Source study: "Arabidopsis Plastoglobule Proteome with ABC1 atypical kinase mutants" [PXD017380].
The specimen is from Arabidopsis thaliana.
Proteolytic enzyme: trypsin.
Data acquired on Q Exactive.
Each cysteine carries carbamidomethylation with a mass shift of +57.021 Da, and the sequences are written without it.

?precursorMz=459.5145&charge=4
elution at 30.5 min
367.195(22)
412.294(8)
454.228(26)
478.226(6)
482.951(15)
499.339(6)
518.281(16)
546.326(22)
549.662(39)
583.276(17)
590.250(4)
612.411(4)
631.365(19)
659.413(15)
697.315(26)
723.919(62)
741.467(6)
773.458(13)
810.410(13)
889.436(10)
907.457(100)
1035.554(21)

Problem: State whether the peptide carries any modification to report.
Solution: No, nothing to report.

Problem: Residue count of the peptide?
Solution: Number of residues: 17.

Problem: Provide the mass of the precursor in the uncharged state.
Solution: 1834.029 Da, which is the difference m/z − 1.00728 multiplied by 4.

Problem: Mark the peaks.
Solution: 412.29 = int(GKLL) | 454.23 = y8²⁺ | 482.95 = y13³⁺ | 518.28 = y9²⁺ | 549.66 = y15³⁺ | 583.28 = y5 | 631.37 = y11²⁺ | 697.32 = y6 | 723.92 = y13²⁺ | 773.46 = y14²⁺ | 810.41 = y7 | 907.46 = y8 | 1035.55 = y9

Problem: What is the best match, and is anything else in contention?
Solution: STTVGKLLKPLNSEYGK
Posterior probability: 0.99

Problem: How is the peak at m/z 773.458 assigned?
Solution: It is y14²⁺ at m/z 773.458: the last 14 residues (VGKLLKPLNSEYGK), charge 2+.

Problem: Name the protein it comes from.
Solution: Photosystem II reaction center protein H (psbH, P56780), residues 16 to 32.